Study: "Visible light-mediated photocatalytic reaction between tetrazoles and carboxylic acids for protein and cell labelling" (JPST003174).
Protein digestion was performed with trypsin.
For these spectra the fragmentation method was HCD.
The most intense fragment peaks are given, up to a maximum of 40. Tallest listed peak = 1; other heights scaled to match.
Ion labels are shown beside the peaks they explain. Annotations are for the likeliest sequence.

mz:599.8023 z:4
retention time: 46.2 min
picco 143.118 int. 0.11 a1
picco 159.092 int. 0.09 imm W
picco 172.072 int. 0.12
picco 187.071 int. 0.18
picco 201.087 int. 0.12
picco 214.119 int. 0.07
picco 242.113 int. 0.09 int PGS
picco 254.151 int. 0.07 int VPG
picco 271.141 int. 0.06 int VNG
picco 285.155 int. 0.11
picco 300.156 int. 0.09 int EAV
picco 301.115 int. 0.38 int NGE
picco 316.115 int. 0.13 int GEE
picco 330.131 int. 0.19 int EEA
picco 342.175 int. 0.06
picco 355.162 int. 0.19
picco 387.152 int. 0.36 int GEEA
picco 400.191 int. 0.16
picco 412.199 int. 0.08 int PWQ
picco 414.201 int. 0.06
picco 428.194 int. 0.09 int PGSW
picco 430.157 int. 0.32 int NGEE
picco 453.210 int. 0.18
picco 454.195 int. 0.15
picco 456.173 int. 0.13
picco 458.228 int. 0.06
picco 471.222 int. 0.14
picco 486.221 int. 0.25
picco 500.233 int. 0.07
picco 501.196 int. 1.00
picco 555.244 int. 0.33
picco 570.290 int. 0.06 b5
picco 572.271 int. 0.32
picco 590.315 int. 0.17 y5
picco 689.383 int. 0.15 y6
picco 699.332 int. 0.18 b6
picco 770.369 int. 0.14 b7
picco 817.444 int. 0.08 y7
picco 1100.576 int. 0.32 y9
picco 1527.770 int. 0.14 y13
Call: (+57.02)-IVNGEEAVPGSWPWQVSLQDK (prob. 30%); IVNGE(+57.02)EAVPGSWPWQVSLQDK (prob. 5%); another sequence or form (prob. 65%)
Positional isomers that this scan does not fully resolve.
Neutral mass: 2395.180 Da